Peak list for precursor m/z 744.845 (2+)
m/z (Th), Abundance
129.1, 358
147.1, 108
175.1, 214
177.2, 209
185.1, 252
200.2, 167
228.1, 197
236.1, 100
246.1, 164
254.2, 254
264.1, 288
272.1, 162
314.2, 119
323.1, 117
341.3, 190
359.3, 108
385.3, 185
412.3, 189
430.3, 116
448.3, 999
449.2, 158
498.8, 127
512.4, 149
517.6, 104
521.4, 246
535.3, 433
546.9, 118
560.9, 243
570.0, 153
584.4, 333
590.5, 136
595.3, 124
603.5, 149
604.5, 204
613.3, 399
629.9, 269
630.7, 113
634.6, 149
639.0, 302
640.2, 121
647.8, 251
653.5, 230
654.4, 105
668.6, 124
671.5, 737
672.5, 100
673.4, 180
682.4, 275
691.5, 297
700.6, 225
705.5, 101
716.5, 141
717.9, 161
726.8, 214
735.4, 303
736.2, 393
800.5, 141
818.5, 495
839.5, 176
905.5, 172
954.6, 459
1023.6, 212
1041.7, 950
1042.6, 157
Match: KAPDTASPADSPSSSA
Est. probability: 99%
Modified residues: none; Molecular formula: C60H97N17O27; Bond coverage: 9 of 15; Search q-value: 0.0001
Fragment matches: y5 448.3, b11 1041.7, b7 671.5, y9 818.5, b10 954.6, y6 535.3, b13 2+ 613.3, precursor-H2O 2+ 736.2, b6 584.4, y3 264.1, b7-H2O 653.5, b11-H2O 1023.6, y2 177.2, b4 412.3, b9 839.5, y10 905.5, b2 200.2, y5 M+1 449.2, b11 M+1 1042.6, y5-H2O 430.3, b7 M+1 672.5

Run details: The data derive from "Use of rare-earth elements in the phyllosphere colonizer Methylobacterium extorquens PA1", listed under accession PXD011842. The material is from Methylorubrum extorquens PA1. Conditions of this sample: strain: PA1; material: bacterial cells. The enzyme used for digestion was trypsin. These are HCD spectra acquired on Orbitrap Fusion. Fragment tolerance: 0.5 m/z.